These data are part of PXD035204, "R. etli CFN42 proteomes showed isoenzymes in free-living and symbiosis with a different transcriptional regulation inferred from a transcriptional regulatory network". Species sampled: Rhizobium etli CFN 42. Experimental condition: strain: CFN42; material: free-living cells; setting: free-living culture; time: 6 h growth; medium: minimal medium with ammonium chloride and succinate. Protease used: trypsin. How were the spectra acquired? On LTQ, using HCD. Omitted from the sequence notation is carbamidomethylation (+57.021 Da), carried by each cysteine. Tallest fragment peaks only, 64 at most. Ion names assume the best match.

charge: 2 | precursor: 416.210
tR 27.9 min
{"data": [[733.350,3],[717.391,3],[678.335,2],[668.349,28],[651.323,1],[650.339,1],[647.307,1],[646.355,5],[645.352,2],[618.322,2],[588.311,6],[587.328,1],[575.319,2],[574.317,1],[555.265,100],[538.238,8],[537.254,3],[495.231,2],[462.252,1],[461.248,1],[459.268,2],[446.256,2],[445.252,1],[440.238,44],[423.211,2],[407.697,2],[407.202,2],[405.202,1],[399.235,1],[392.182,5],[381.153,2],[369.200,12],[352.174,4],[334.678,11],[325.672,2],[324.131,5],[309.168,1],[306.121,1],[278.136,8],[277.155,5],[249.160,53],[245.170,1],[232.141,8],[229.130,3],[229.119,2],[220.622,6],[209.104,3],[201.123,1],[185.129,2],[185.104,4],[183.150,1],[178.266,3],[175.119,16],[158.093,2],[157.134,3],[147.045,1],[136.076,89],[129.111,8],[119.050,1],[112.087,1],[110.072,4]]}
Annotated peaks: 175.119: y1 +R; 232.141: y2 +G; 369.200: y3 +H; 440.238: y4 +A; 220.622: y4++; 555.265: y5 +D; 278.136: y5++; 668.349: y6 +L; 334.678: y6++; 277.155: b2 +YL; 392.182: b3 +D; 158.093: y1-NH3; 352.174: y3-NH3; 423.211: y4-NH3; 537.254: y5-H2O; 538.238: y5-NH3; 650.339: y6-H2O; 651.323: y6-NH3; 325.672: y6-H2O++; 249.160: a2; 407.202: p-H2O++; 407.697: p-NH3++; 201.123: int. LD-CO; 209.104: int. AH; 229.119: int. LD; 324.131: int. DAH; 381.153: int. DAHG; 110.072: imm(H); 112.087: imm(R-NH3); 136.076: imm(Y)
Best match: YLDAHGR 99%
Modified residues: none
Monoisotopic mass: 830.4035 Da
Share of listed intensity explained: 86%
Backbone bonds with an ion: 6 of 6
Protein's organism: Rhizobium etli
Measured neutral mass: 830.405 Da
Stretches of unproven order: none